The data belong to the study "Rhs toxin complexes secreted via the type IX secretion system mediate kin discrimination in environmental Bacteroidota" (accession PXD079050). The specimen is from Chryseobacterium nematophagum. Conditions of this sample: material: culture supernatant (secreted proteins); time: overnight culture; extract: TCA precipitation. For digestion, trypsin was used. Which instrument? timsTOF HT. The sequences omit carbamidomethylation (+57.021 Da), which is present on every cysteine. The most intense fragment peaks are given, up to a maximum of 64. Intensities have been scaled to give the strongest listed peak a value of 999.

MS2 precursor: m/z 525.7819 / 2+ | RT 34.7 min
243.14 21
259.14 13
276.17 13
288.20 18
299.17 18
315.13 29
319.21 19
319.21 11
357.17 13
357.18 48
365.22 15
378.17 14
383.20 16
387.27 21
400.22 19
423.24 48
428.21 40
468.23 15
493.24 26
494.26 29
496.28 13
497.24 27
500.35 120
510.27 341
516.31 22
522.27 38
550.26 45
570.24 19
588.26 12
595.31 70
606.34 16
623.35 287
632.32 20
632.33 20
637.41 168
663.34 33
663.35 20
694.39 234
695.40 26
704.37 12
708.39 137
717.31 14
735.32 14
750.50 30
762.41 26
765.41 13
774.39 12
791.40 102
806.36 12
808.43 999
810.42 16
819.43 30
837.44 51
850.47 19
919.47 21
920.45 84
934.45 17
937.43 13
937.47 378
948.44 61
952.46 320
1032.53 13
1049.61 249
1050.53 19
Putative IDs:
- IENALSFTR | 99%
Mods: none; Error: -1.2 ppm; Matched intensity: 59%; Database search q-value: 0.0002; Protein: Type IV secretion system putative lipoprotein virB7 (bamD, A0A3M7TCI3); Species: Chryseobacterium nematophagum
What each peak is: 243.14: b2, 259.14: y2-NH3, 276.17: y2, 299.17: internal NAL, 315.13: internal ENA, 357.18: b3, 400.22: a4, 423.24: y3, 428.21: b4, 493.24: y4-NH3, 510.27: y4, 623.35: y5, 694.39: y6, 791.40: y7-NH3, 808.43: y7, 919.47: y8-H2O, 920.45: y8-NH3, 937.47: y8